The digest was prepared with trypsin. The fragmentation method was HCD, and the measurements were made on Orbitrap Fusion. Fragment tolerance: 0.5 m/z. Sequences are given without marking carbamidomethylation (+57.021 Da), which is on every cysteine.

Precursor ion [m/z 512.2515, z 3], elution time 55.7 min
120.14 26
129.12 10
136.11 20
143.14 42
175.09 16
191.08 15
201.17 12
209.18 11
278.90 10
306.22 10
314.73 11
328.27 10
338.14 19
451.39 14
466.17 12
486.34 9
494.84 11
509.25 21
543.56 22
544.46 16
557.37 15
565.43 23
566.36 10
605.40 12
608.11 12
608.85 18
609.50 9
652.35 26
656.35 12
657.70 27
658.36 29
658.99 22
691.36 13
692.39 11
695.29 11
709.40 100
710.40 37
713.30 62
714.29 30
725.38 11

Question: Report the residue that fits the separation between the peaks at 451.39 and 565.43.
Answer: The spacing of 114.04 matches asparagine (N), whose residue mass is 114.04.

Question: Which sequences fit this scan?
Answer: AHGADGFGLGSNLYR
Conf.: 99%
Lower-ranked matches: n/a

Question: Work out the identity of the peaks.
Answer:
  120.14 imm. F
  136.11 imm. Y
  175.09 y1
  191.08 b2-H2O
  209.18 b2
  338.14 y2
  451.39 y3
  509.25 b6
  565.43 y4
  566.36 y4 isotope
  652.35 y5
  656.35 b7
  691.36 y6-H2O
  695.29 b8-H2O
  709.40 y6
  710.40 y6 isotope
  713.30 b8
  714.29 b8 isotope

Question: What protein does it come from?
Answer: 2-dehydro-3-deoxy-6-phosphogalactonate aldolase (HKX05_01115, A0A7Y7URW9, Sphingomonas sanguinis), residues 175 to 189; number of other genes with the same peptide: 4.

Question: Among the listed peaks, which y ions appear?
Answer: y1, y2, y3, y4, y5 and y6.